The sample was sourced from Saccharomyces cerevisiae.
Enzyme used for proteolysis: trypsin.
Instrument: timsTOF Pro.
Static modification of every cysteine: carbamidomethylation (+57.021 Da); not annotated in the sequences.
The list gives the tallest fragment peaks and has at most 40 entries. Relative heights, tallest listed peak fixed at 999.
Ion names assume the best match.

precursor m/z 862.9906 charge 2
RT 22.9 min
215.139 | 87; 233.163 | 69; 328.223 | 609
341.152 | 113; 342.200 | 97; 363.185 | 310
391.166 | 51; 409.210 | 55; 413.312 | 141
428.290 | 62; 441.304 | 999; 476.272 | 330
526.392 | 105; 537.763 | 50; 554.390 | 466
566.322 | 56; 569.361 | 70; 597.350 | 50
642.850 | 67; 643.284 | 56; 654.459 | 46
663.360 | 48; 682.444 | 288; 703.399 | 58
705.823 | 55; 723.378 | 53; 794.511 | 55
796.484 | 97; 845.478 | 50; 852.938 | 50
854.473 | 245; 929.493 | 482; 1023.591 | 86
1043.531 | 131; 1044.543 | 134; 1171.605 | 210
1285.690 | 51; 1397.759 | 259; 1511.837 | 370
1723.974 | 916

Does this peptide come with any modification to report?
No reportable modification.

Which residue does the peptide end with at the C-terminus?
Lysine (K).

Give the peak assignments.
y3	363.185
y4	476.272
y6	703.399
y8	929.493
y9	1043.531
y10	1171.605
y11(2+)	642.850
y12	1397.759
b2	215.139
b3	328.223
b4	441.304
b5	554.390
b6	682.444
b7	796.484
a4	413.312
a5	526.392
precursor-17(2+)	854.473
y9 M+1	1044.543

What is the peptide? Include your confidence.
* TLILIQNPENLLSEK	99%

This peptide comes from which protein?
Regulatory protein SIR3 (SIR3, P06701), residues 661 to 675.

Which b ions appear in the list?
b2, b3, b4, b5, b6 and b7.